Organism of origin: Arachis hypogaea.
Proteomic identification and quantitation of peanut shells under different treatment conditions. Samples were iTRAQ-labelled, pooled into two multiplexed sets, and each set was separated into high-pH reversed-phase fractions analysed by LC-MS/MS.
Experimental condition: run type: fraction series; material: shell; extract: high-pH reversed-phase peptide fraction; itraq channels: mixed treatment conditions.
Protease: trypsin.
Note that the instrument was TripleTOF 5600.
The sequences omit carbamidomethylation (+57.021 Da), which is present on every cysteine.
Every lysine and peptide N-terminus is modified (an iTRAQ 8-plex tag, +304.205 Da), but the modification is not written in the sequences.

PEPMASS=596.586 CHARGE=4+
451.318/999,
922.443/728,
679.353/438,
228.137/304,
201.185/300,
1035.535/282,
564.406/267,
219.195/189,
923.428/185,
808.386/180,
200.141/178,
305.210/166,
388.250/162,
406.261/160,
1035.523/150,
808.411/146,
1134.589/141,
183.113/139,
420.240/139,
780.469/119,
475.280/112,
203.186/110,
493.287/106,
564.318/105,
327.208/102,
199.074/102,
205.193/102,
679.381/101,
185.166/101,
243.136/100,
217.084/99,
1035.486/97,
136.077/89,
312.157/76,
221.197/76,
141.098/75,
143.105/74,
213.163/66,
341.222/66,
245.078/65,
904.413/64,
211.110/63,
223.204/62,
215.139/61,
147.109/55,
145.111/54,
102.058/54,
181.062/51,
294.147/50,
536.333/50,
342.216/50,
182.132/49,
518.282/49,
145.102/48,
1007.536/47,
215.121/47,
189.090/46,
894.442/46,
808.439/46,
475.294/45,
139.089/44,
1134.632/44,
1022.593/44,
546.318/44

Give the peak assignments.
mz,ion
451.32,y1
564.41,y2
780.47,y4
1022.59,y6
406.26,b1
493.29,b2
679.35,b4
808.41,b5
922.44,b6
1035.52,b7
1134.59,b8
475.28,b2-18
546.32,b3-18
904.41,b6-18
536.33,a3
894.44,a6
245.08,int(DE)
305.21,tag ion

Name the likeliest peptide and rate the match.
#1 TSADENLVQVLESEIK - 99%

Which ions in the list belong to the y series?
y1, y2, y4 and y6.

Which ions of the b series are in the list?
b1, b2, b4, b5, b6, b7 and b8.

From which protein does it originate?
Mitochondrial glycoprotein (Ahy_A04g019605, A0A445DGA7), residues 65 to 80 (not unique: other genes encoding it, 1).

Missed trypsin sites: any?
Zero missed sites.